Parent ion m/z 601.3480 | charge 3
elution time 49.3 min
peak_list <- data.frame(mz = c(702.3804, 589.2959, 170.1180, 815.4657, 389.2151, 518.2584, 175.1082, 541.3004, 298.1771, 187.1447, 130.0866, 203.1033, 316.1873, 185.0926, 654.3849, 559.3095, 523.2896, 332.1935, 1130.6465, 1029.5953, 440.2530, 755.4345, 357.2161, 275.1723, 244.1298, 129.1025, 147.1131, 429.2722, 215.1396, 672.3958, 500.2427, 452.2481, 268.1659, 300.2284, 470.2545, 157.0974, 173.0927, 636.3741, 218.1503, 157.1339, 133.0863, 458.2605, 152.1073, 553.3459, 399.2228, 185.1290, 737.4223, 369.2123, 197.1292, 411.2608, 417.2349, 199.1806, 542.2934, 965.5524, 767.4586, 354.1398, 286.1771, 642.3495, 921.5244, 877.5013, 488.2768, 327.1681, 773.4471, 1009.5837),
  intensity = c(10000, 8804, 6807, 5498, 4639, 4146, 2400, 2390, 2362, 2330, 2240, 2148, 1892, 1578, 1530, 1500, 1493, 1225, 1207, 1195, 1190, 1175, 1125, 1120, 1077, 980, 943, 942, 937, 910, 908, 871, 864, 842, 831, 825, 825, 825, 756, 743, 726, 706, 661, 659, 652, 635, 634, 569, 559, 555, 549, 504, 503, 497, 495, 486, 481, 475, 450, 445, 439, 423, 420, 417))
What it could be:
  TTLTAAITK[hydroxyisobutyryl]ILAEGGGAK - 90%
Mods: hydroxyisobutyrylation on K9
Elemental formula: C79H140N20O27
Monoisotopic mass: 1801.0197 Da
Backbone bonds with an ion: 16 of 17
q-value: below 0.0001
Source protein: Elongation factor Tu, mitochondrial (Tufm, Q8BFR5)
Taxon: Mus musculus
Order not shown by the fragments: none
Assigned peaks: y1 +K (147.1131); y2 +A (218.1503); y3 +G (275.1723); y4 +G (332.1935); y5 +G (389.2151); y6 +E (518.2584); y7 +A (589.2959); y8 +L (702.3804); y9 +I (815.4657); y10 +K[hydroxyisobutyryl] (1029.5953); y11 +T (1130.6465); b2 +TT (203.1033); b3 +L (316.1873); b4 +T (417.2349); b5 +A (488.2768); b6 +A (559.3095); b7 +I (672.3958); b8 +T (773.4471); y1-H2O (129.1025); y1-NH3 (130.0866); y6-H2O (500.2427); b2-H2O (185.0926); b3-H2O (298.1771); b4-H2O (399.2228); b6-H2O (541.3004); b7-H2O (654.3849); b8-H2O (755.4345); a2 (175.1082); int(AI-CO) (157.1339); int(TA) (173.0927); int(AI) (185.1290); int(TL-CO) (187.1447); int(TL-H2O) (197.1292); int(TL) (215.1396); int(TAA) (244.1298); int(LTA-H2O) (268.1659); int(LTA) (286.1771); int(LTAA) (357.2161); int(ITK[hydroxyisobutyryl]-H2O) (411.2608); int(ITK[hydroxyisobutyryl]) (429.2722)

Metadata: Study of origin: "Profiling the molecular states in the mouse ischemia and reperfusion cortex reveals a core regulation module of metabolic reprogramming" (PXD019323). The biological material was derived from Mus musculus. Enzymatic digestion was performed using trypsin. MS2 spectra: HCD, acquired on Q Exactive Plus.